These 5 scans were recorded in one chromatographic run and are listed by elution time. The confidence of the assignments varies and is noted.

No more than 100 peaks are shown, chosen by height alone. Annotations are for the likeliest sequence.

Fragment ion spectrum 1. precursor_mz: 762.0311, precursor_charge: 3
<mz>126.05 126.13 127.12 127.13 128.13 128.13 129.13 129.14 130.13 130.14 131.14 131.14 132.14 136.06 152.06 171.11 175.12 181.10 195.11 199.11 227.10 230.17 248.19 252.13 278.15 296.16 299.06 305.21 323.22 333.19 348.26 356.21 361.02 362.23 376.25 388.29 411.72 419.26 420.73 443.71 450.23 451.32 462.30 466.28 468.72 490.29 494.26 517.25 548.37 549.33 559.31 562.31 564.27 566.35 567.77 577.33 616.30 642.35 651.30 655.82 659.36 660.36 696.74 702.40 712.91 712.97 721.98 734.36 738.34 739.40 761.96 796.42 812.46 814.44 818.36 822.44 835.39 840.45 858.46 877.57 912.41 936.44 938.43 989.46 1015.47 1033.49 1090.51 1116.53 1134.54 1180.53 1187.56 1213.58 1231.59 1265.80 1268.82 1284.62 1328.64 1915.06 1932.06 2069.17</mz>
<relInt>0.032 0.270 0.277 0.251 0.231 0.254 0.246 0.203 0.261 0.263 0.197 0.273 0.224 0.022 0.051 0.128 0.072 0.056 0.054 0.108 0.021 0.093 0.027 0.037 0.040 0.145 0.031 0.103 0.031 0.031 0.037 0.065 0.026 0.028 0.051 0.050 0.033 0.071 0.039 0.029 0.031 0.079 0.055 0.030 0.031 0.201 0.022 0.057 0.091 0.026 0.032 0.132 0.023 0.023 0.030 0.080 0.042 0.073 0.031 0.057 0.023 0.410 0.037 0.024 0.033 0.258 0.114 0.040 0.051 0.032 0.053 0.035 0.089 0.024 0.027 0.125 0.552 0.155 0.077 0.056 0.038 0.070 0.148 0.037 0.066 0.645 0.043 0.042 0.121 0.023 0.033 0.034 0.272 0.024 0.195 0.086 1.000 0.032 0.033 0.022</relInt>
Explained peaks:
175.12 → y1 +R
450.23 → y4 +STS
564.27 → y5 +N
651.30 → y6 +S
738.34 → y7 +S
835.39 → y8 +P
936.44 → y9 +T
468.72 → y9²⁺
1033.49 → y10 +P
517.25 → y10²⁺
1134.54 → y11 +T
567.77 → y11²⁺
1231.59 → y12 +P
616.30 → y12²⁺
1328.64 → y13 +P
362.23 → b1 +[+304.2071]-G
419.26 → b2 +G
490.29 → b3 +A
577.33 → b4 +S
818.36 → y8-NH3
1015.47 → y10-H2O
1116.53 → y11-H2O
1213.58 → y12-H2O
655.82 → y13-H2O²⁺
559.31 → b4-H2O
660.36 → b5-H3PO4
858.46 → b7-H3PO4
938.43 → b7-H2O
462.30 → a3
549.33 → a4
171.11 → PT-CO internal
181.10 → PT-H2O internal
195.11 → PP internal
199.11 → PT internal
278.15 → PTP-H2O internal
296.16 → PTP internal
494.26 → PTPPT internal
305.21 → intact tag
126.13 → reporter ion
127.12 → reporter ion
127.13 → reporter ion
128.13 → reporter ion
128.13 → reporter ion
129.13 → reporter ion
129.14 → reporter ion
130.13 → reporter ion
130.14 → reporter ion
131.14 → reporter ion
131.14 → reporter ion
132.14 → reporter ion
Top hit: [+304.2071]-GGAST[+79.9663]PTPPTPTPSSNSTSR - highly likely, 95%
Elemental formula: C85[13C]7H152N25[15N]2O38P; Mass error: +0.4 ppm; Intensity explained: 74%; Measured neutral mass: 2283.071 Da

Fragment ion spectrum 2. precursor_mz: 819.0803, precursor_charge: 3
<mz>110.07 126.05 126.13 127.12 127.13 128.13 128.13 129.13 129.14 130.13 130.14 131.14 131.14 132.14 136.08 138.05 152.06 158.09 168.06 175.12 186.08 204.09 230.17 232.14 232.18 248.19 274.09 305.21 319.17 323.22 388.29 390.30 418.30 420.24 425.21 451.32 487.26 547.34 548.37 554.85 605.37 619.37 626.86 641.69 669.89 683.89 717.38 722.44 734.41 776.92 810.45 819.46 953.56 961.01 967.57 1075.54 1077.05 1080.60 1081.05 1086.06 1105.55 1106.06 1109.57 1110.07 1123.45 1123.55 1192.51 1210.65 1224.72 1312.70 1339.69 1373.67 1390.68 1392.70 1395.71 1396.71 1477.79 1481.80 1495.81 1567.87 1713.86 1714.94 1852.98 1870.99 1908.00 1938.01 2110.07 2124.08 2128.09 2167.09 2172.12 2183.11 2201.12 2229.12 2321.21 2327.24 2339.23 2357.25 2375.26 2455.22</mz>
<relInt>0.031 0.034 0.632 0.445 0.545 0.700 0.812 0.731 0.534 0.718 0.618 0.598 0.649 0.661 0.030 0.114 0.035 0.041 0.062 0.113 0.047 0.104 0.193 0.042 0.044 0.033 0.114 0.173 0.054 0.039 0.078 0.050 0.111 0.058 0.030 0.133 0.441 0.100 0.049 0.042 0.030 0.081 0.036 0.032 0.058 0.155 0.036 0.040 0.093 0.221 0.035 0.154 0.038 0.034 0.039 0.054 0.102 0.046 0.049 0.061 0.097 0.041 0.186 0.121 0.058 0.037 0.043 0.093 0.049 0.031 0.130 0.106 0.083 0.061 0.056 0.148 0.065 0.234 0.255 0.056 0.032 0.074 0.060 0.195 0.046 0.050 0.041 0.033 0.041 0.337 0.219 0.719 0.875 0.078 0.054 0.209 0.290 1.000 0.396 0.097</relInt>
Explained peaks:
175.12 → y1 +R
232.14 → y2 +G
319.17 → y3 +S
487.26 → y5 +PA
420.24 → b1 +[+304.2071]-D
967.57 → b3 +K[+304.2071]D
626.86 → b5²⁺ +RE
1567.87 → b8 +PFA
1714.94 → b9 +F
158.09 → y1-NH3
1105.55 → y11-H3PO4
1390.68 → y13-H3PO4
1938.01 → y15-H3PO4
1870.99 → b11-H3PO4
2455.22 → precursor
305.21 → intact tag
126.13 → reporter ion
127.12 → reporter ion
127.13 → reporter ion
128.13 → reporter ion
128.13 → reporter ion
129.13 → reporter ion
129.14 → reporter ion
130.13 → reporter ion
130.14 → reporter ion
131.14 → reporter ion
131.14 → reporter ion
132.14 → reporter ion
Top hit: [+304.2071]-DK[+304.2071]DREPFAFSS[+79.9663]PASGR - highly likely, 90%; [+304.2071]-DK[+304.2071]DREPFAFS[+79.9663]SPASGR - less likely, 10%
The doubt is over which residue is modified.
Elemental formula: C92[13C]14H166N25[15N]4O35P; Mass error: +0.0 ppm; Intensity explained: 51%; Measured neutral mass: 2454.219 Da

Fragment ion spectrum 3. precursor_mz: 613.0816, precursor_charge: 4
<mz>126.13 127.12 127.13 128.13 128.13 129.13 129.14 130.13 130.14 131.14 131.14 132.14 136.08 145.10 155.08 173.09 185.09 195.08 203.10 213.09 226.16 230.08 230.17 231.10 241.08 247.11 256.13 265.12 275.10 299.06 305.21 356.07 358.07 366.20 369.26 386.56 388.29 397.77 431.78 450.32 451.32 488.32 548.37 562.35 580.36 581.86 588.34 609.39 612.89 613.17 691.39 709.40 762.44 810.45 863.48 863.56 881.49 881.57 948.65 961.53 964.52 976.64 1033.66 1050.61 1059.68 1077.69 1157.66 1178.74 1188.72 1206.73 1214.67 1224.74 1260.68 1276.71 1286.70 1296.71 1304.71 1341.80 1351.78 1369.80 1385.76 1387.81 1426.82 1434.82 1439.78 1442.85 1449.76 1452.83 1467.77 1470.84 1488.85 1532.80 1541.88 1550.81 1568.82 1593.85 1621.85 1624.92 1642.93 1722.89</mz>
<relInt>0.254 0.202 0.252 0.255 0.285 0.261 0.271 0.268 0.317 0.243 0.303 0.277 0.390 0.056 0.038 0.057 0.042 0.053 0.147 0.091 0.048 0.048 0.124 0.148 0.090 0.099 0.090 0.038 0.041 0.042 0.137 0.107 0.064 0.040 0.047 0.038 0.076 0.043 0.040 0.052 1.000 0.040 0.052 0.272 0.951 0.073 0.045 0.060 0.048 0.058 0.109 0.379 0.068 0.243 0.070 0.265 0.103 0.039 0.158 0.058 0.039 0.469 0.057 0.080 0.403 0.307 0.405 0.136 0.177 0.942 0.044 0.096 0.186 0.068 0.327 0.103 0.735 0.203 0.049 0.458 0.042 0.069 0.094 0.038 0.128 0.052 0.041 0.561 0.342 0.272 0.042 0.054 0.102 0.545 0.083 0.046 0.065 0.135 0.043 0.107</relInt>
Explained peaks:
451.32 → y1 +K[+304.2071]
226.16 → y1²⁺
580.36 → y2 +E
709.40 → y3 +E
810.45 → y4 +T
881.49 → y5 +A
369.26 → b1²⁺ +[+304.2071]-K[+304.2071]
397.77 → b2²⁺ +G
961.53 → b3 +S[+79.9663]
588.34 → b5²⁺ +IT
1304.71 → b6 +E
1467.77 → b7 +Y
1568.82 → b8 +T
562.35 → y2-H2O
691.39 → y3-H2O
863.48 → y5-H2O
964.52 → y6-H2O
863.56 → b3-H3PO4
976.64 → b4-H3PO4
1077.69 → b5-H3PO4
1157.66 → b5-H2O
1206.73 → b6-H3PO4
1286.70 → b6-H2O
1369.80 → b7-H3PO4
1449.76 → b7-H2O
1470.84 → b8-H3PO4
1550.81 → b8-H2O
1541.88 → b9-H3PO4
1621.85 → b9-H2O
1642.93 → b10-H3PO4
1722.89 → b10-H2O
1276.71 → a6
1439.78 → a7
145.10 → TA-CO internal
155.08 → TA-H2O internal
173.09 → TA internal
203.10 → TE-CO internal
213.09 → TE-H2O internal
231.10 → TE internal
247.11 → YT-H2O internal
265.12 → YT internal
136.08 → Y immonium
305.21 → intact tag
126.13 → reporter ion
127.12 → reporter ion
127.13 → reporter ion
128.13 → reporter ion
128.13 → reporter ion
129.13 → reporter ion
129.14 → reporter ion
130.13 → reporter ion
130.14 → reporter ion
131.14 → reporter ion
131.14 → reporter ion
132.14 → reporter ion
Top hit: [+304.2071]-K[+304.2071]GS[+79.9663]ITEYTATEEK[+304.2071] - almost certain, 98%
Elemental formula: C86[13C]21H177N18[15N]6O37P; Mass error: +0.1 ppm; Intensity explained: 76%; Measured neutral mass: 2448.297 Da

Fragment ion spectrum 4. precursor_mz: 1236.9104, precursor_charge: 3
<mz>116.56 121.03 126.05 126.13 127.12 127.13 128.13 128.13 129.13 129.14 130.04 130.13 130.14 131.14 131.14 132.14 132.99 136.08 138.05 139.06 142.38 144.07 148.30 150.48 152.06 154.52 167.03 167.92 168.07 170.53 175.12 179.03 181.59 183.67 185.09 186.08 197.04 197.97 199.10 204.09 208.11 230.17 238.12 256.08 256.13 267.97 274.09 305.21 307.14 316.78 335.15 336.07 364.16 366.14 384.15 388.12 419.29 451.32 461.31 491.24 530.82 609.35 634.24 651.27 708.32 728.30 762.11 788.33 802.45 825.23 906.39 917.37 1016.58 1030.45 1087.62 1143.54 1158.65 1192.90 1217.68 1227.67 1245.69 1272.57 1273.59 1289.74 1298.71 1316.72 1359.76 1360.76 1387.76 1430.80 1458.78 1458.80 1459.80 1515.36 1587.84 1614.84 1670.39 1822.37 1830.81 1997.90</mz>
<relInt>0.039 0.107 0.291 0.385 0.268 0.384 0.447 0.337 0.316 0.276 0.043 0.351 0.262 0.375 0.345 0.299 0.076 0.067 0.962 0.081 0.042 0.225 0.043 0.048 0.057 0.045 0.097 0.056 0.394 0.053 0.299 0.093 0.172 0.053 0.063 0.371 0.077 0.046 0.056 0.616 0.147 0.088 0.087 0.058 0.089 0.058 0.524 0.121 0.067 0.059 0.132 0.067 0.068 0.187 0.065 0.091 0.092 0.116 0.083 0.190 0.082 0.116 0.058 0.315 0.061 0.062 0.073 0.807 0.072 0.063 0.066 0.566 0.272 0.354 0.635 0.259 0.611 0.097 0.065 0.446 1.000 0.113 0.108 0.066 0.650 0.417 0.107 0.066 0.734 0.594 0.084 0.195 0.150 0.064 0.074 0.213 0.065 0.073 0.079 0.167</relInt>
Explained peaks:
175.12 → y1 +R
335.15 → y2 +C[+57.0215]
491.24 → y4 +GV
651.27 → y5 +C[+57.0215]
788.33 → y6 +H
917.37 → y7 +E
1030.45 → y8 +L
1143.54 → y9 +L
1272.57 → y10 +E
461.31 → b1 +[+304.2071]-R
1016.58 → b8
1087.62 → b9 +A
1158.65 → b10 +A
1245.69 → b11 +S
1316.72 → b12 +A
1387.76 → b13 +A
1458.80 → b14 +A
634.24 → y5-NH3
906.39 → y17-NH3²⁺
1227.67 → b11-H2O
1298.71 → b12-H2O
1614.84 → b16-H3PO4
1359.76 → a13
1430.80 → a14
305.21 → intact tag
126.13 → reporter ion
127.12 → reporter ion
127.13 → reporter ion
128.13 → reporter ion
128.13 → reporter ion
129.13 → reporter ion
129.14 → reporter ion
130.13 → reporter ion
130.14 → reporter ion
131.14 → reporter ion
131.14 → reporter ion
132.14 → reporter ion
1459.80 → b14 isotope
Top hit: [+304.2071]-RPAASSAAAASAAASS[+79.9663]PAGGGGEAQELLEHC[+57.0215]GVC[+57.0215]R - more likely than not, 75%; [+304.2071]-RPAASSAAAASAAAS[+79.9663]SPAGGGGEAQELLEHC[+57.0215]GVC[+57.0215]R - less likely, 25%
The doubt is over which residue is modified.
Measured neutral mass: 3707.709 Da

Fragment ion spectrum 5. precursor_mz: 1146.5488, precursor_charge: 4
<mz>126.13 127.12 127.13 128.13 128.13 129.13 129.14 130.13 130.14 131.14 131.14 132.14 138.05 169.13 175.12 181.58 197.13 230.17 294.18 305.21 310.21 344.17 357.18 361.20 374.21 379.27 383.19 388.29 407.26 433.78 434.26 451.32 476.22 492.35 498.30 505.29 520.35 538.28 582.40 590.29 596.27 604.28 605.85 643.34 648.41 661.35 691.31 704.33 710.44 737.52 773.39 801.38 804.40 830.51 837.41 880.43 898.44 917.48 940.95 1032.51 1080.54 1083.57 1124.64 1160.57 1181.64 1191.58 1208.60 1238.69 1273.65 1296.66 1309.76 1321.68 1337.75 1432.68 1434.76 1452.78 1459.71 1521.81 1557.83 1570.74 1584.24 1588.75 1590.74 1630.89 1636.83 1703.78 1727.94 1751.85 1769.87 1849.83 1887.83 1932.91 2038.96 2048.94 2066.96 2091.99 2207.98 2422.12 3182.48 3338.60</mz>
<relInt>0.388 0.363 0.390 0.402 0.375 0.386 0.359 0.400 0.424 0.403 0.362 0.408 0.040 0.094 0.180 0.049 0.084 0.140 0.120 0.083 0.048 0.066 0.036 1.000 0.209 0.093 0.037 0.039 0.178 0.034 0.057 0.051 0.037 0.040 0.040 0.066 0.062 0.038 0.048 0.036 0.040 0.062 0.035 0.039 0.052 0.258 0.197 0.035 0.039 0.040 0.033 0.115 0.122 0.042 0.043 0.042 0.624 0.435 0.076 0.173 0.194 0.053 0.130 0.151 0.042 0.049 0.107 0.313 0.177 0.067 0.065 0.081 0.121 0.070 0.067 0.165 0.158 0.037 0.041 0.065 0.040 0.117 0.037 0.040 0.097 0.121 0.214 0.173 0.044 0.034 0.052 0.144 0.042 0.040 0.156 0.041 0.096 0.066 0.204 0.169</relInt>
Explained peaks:
175.12 → y1 +R
374.21 → y4 +AGA
590.29 → y6 +TD
704.33 → y7 +N
801.38 → y8 +P
898.44 → y9 +P
434.26 → b1 +[+304.2071]-E
505.29 → b2 +A
596.27 → b8²⁺
1432.68 → b10 +IQ
773.39 → b11²⁺ +L
837.41 → b12²⁺ +Q
2207.98 → b16
880.43 → y9-H2O
1080.54 → y11-H3PO4
1208.60 → y12-H3PO4
1321.68 → y13-H3PO4
1434.76 → y14-H3PO4
1630.89 → y16-H3PO4
1727.94 → y17-H3PO4
2066.96 → y38-NH3²⁺
661.35 → b4-H3PO4
2038.96 → b34-H2O²⁺
294.18 → PPV internal
310.21 → PVL internal
383.19 → PVEG internal
407.26 → PPVL internal
520.35 → PPVLI internal
648.41 → PPVLIQ internal
305.21 → intact tag
126.13 → reporter ion
127.12 → reporter ion
127.13 → reporter ion
128.13 → reporter ion
128.13 → reporter ion
129.13 → reporter ion
129.14 → reporter ion
130.13 → reporter ion
130.14 → reporter ion
131.14 → reporter ion
131.14 → reporter ion
132.14 → reporter ion
Top hit: [+304.2071]-EASS[+79.9663]PPTHIQLQEEM[+15.9949]EPVEGPAPPVLIQLS[+79.9663]PPNTDAGAR - more likely than not, 70%; [+304.2071]-EAS[+79.9663]SPPTHIQLQEEM[+15.9949]EPVEGPAPPVLIQLS[+79.9663]PPNTDAGAR - less likely, 25%
The doubt is over which residue is modified.
Measured neutral mass: 4582.166 Da

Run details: The analysed material came from Mus musculus. The study asks whether the phosphatases Phlpp1 and Phlpp2 regulate endochondral ossification and how their loss changes chondrocyte signaling. Chondrocytes from wild type, Phlpp1-/-, Phlpp2-/- and Phlpp1/2 double knockout mice were profiled by TMTpro-multiplexed total and phospho-proteomics, alongside transcriptomics. Cell lysis in SDS/TEAB, S-trap trypsin digestion, TMTpro labelling, basic pH fractionation into 12 concatenated fractions; part analysed as total proteome, rest Fe-NTA phosphopeptide enriched; nanoLC C18 120 min gradient, Orbitrap Eclipse DDA. Conditions of this sample: material: chondrocytes; extract: phosphopeptide enriched (Fe-NTA); fraction: 11. Peptides were generated by digestion with trypsin.